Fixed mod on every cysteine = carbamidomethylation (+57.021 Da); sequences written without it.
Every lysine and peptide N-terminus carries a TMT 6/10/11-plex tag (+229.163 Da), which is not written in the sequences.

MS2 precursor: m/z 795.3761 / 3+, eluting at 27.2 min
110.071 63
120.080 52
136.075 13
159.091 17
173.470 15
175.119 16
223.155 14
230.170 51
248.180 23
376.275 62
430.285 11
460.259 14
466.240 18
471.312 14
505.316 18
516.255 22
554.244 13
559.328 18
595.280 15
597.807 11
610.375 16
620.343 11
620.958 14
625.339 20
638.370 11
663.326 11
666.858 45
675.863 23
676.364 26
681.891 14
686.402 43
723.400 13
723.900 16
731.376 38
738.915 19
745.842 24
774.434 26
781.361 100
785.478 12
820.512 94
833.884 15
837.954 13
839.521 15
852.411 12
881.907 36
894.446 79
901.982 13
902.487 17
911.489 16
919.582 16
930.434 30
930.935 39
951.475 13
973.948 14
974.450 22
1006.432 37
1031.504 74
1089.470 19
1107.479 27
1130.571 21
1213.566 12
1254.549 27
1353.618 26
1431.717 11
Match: TEVGDCDTFVHIWEYQR
ID confidence: secure
Molecular formula: C103[13C]4H155N26[15N]O33S | Theoretical neutral mass: 2383.1106 Da | Share of listed intensity explained: 46% | Bond coverage: 12 of 16 | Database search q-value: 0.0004 | Protein: NIPSNAP domain-containing protein (CTHT_0010700, G0S0N9) | Residues: 186-202 | Protein's organism: Chaetomium thermophilum | Observed mass: 2383.106 Da | Stretches of unproven order: T1-E2, G4-D5, C6-D7, Y15-Q16
Annotated peaks: imm H 110.07, imm F 120.08, imm Y 136.08, imm W 159.09, y(1) 175.12, intact tag 230.17, b(2) 460.26, y(3) 466.24, y(7)^2 516.26, b(3) 559.33, y(4) 595.28, b(5) 731.38, b(11)^2 745.84, y(5) 781.36, y(6) 894.45, b(7) 1006.43, y(7) 1031.50, b(8)-H2O 1089.47, b(8) 1107.48, y(8) 1130.57, b(9) 1254.55, b(10) 1353.62

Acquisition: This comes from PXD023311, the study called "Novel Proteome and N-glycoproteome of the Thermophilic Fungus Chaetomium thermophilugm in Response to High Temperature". Taxonomy: Thermochaetoides thermophila. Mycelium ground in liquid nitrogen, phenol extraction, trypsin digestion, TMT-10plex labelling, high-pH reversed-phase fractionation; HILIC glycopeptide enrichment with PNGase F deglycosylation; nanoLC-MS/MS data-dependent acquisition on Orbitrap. Sample conditions: strain: CGMCC 3.17990; material: mycelium; medium: CCM medium; time: 3 days growth; temperature: 30, 50 and 55 °C mixed in one TMT set; fraction: 2. enzyme=trypsin. Precursors were fragmented using HCD; instrument: Q Exactive Plus.